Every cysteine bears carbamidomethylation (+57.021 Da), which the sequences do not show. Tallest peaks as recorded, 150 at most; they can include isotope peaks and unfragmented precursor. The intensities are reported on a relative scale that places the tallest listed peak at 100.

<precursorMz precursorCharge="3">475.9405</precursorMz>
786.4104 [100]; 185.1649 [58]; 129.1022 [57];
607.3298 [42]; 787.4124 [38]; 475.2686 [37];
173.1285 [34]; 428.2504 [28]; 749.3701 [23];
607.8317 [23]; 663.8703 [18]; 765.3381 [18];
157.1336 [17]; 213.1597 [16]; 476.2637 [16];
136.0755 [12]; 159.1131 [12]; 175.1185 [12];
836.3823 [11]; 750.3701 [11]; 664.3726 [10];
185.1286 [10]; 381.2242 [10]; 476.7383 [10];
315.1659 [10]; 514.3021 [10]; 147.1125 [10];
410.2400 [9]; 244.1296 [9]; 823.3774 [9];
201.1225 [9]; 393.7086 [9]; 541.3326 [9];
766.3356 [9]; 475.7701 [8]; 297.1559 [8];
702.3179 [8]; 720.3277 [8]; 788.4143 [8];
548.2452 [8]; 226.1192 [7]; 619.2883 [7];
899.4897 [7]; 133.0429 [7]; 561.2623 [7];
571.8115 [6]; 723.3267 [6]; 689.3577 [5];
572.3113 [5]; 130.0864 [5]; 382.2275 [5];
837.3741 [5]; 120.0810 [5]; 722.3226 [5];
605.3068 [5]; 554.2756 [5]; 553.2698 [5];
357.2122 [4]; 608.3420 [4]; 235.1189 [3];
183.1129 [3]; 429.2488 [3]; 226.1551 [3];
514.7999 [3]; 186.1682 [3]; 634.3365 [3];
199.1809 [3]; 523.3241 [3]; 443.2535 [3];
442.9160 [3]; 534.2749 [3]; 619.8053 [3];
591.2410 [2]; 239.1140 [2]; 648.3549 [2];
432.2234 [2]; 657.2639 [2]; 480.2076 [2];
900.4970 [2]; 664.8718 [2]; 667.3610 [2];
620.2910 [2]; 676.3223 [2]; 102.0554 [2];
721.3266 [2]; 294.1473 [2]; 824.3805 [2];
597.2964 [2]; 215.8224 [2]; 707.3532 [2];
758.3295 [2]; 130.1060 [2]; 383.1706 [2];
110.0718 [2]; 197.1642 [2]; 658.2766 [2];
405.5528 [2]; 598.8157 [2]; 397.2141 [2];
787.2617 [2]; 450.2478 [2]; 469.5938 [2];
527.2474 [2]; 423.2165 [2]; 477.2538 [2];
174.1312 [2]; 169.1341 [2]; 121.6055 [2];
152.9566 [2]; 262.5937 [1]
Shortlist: {"VLADKIPKEQER": "99%"}
PTMs: none | Elemental formula: C62H108N18O20 | Precursor error: +0.7 ppm | Share of listed intensity explained: 45% | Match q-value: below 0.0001 | From protein: Citrate synthase (A0A7M7QBU2) | Residues: 35-46 | Protein's organism: Nasonia vitripennis | Neutral mass: 1424.800 Da
Peak assignments:
102.0554 → immonium E
175.1185 → y1
185.1649 → a2
186.1682 → a2 13C
213.1597 → b2
315.1659 → internal ADK
357.2122 → internal DKI
393.7086 → y6++
428.2504 → internal LADK
432.2234 → y3
442.9160 → y11+++
443.2535 → y11+++ 13C
450.2478 → y7++
514.3021 → y8++
514.7999 → y8++ 13C
561.2623 → y4
571.8115 → y9++
572.3113 → y9++ 13C
598.8157 → y10-NH3++
607.3298 → y10++
607.8317 → y10++ 13C
663.8703 → y11++
664.3726 → y11++ 13C
664.8718 → y11++ 13C2
689.3577 → y5
786.4104 → y6
787.4124 → y6 13C
788.4143 → y6 13C2
899.4897 → y7
900.4970 → y7 13C

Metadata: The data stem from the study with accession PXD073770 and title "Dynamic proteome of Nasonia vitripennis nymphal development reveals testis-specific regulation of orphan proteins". The analysed material came from Nasonia vitripennis. Protein cleavage by trypsin. Mass spectrometer: Q Exactive HF.